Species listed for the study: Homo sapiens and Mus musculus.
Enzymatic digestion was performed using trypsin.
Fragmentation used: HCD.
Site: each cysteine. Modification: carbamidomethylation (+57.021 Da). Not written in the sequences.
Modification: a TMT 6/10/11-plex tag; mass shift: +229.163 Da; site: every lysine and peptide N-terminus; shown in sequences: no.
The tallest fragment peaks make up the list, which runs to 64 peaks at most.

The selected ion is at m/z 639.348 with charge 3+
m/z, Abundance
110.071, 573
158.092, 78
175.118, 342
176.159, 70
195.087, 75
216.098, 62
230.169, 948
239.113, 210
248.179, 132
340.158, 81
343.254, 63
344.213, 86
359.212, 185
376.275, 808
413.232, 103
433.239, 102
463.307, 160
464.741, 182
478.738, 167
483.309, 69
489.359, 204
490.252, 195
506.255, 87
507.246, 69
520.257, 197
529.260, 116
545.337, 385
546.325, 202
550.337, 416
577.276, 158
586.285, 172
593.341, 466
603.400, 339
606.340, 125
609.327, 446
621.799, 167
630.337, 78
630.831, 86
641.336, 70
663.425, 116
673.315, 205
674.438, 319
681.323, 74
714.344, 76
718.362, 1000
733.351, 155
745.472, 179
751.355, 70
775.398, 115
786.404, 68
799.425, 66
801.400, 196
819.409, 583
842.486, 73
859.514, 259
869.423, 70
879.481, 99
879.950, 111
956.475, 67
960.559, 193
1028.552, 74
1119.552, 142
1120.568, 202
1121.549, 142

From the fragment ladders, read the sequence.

Converting the precursor at m/z 639.348 (3+) to neutral mass gives 1915.022 Da.

In the y series, reading runs from the C-terminus and begins at water plus a proton (19.018):
y1 376.275: +357.257 = K(+229.16)
y2 489.359: +113.084 = L/I
y3 603.400: +114.041 = N
y4 674.438: +71.038 = A
y5 745.472: +71.034 = A
y6 859.514: +114.042 = N
y7 960.559: +101.045 = T
Intact peptide (MH+) less the final y ion: 955.47 = residues left unassigned

Series: b; read from: N-terminus; start: a proton (1.007):
b1 359.212: +358.205 = E with the terminal +229.16
b2 490.252: +131.040 = M
b4 718.362: +228.110 = a mass that would fit D + L/I, or E + V, or M + P
b5 819.409: +101.047 = T
b6 956.475: +137.066 = H

Together the steps give EM[228.110 Da]THTNAANLK, with each open stretch written as its mass. L is written for L/I.

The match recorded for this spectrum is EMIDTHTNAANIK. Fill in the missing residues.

- ID: calculated 228.111, observed 228.110
Whole peptide: calculated 1915.024 Da, measured 1915.022.

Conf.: near certain
Labelled peaks: 110.071 (imm(H)); 216.098 (internal TN); 230.169 (intact tag); 239.113 (internal TH); 340.158 (internal THT); 359.212 (b1); 376.275 (y1); 478.738 (b6(2+)); 489.359 (y2); 490.252 (b2); 520.257 (b7-H2O(2+)); 529.260 (b7(2+)); 577.276 (b8-H2O(2+)); 586.285 (b8(2+)); 603.400 (y3); 621.799 (b9(2+)); 674.438 (y4); 714.344 (b11(2+)); 718.362 (b4); 745.472 (y5); 801.400 (b5-H2O); 819.409 (b5); 842.486 (y6-NH3); 859.514 (y6); 956.475 (b6); 960.559 (y7)